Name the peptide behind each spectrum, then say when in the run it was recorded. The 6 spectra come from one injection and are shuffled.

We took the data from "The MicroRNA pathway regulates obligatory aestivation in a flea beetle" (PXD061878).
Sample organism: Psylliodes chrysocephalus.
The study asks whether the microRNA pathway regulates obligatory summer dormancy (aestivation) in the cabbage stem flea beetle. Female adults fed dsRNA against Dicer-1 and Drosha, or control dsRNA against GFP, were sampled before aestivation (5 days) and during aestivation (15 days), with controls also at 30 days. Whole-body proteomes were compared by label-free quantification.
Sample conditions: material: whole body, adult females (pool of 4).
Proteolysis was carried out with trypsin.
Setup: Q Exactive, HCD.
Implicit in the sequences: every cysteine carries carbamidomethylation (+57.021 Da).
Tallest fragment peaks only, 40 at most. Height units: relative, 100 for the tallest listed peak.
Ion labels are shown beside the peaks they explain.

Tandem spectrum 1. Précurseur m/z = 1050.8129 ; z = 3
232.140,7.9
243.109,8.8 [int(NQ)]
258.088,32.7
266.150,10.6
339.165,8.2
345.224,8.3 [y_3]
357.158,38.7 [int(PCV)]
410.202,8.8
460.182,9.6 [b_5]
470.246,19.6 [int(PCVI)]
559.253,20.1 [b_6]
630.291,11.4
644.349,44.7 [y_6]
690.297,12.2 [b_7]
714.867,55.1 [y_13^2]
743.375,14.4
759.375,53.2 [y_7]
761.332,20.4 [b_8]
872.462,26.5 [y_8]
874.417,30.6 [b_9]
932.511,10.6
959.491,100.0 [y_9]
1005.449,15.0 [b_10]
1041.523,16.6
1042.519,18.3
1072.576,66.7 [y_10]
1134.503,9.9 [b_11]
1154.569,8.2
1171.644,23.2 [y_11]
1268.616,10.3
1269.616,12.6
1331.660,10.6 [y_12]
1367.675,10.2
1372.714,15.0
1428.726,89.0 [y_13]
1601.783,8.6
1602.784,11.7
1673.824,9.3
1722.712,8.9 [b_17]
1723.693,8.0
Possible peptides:
- MGAEAVMALMEADDSAEPCVISLDGNQAVR - 99%
tR = 80.9 min

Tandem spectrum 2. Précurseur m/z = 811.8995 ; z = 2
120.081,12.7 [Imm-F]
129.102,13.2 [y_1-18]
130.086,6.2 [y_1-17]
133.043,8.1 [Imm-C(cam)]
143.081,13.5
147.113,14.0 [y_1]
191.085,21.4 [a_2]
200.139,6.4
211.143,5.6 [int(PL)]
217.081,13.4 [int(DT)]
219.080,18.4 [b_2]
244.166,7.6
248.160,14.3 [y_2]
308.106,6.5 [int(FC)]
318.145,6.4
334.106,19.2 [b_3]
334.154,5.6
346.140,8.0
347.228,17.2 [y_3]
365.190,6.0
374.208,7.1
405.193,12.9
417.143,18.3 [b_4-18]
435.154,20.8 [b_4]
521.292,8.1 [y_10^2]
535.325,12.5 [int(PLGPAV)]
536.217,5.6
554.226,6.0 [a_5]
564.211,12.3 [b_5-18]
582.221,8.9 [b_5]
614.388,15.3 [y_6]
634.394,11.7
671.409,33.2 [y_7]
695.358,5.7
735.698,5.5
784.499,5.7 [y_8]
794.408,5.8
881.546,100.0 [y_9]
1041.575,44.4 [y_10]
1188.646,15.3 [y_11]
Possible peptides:
- SMDTFCPLGPAVVTK - 99%
tR = 54.3 min

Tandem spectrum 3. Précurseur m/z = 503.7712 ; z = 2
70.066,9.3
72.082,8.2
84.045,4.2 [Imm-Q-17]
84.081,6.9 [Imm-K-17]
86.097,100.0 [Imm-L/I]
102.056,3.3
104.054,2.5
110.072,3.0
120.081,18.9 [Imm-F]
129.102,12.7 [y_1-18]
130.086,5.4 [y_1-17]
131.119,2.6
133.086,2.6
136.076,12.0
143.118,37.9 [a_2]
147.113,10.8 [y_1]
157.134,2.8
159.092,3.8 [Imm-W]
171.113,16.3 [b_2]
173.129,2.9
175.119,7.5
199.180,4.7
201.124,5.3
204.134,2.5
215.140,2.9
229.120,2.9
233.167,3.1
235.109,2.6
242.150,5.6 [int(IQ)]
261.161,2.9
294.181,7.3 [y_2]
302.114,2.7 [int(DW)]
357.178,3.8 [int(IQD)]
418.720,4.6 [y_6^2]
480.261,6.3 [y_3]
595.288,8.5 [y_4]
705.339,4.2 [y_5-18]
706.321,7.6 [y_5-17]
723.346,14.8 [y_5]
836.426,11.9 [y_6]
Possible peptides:
- GLIQDWFK - 99%
tR = 60.5 min

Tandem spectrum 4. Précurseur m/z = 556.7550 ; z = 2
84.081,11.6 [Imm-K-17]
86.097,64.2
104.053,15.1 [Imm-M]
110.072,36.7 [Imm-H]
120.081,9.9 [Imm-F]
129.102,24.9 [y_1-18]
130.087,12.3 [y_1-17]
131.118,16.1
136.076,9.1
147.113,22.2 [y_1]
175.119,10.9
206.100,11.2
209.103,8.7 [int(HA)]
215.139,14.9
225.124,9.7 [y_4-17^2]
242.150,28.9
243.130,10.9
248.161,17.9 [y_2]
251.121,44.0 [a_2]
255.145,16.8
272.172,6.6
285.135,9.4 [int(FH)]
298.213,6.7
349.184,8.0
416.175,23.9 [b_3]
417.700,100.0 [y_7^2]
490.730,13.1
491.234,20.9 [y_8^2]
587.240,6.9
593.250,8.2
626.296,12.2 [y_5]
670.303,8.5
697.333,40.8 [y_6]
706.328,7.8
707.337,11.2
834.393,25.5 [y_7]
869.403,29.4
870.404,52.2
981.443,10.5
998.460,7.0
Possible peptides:
- MFHACFATK - 99%
tR = 22.6 min

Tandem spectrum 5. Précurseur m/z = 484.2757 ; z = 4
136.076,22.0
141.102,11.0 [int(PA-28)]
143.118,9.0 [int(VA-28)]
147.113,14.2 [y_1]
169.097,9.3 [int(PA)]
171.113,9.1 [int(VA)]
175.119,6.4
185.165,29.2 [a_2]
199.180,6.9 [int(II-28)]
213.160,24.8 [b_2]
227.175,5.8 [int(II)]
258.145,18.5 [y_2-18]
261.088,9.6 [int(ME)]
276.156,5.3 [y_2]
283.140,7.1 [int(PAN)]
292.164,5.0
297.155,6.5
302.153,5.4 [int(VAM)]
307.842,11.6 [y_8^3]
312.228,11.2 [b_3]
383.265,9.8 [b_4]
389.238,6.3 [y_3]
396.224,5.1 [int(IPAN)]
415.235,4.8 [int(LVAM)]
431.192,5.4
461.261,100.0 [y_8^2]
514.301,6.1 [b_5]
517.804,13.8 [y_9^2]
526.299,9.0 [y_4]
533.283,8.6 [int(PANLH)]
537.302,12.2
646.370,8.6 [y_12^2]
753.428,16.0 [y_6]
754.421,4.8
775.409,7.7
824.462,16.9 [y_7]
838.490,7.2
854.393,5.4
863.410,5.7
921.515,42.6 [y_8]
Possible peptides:
- VLVAMESGIIPANLHLEK - 99%
tR = 59.2 min

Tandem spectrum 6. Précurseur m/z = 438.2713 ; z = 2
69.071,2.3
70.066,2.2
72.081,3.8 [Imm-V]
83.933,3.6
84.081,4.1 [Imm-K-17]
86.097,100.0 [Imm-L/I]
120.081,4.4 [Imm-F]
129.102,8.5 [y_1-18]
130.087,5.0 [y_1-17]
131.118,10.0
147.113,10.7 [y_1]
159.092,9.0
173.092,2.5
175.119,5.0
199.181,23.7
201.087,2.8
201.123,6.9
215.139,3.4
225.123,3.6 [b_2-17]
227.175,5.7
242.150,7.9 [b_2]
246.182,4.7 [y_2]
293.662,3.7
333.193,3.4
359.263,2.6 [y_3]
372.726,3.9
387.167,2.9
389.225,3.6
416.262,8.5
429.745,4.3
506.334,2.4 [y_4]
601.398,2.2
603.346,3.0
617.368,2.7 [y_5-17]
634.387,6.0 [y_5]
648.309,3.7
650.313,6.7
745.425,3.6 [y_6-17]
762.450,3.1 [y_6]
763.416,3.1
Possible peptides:
- IQQFLVK - 99%
tR = 28.2 min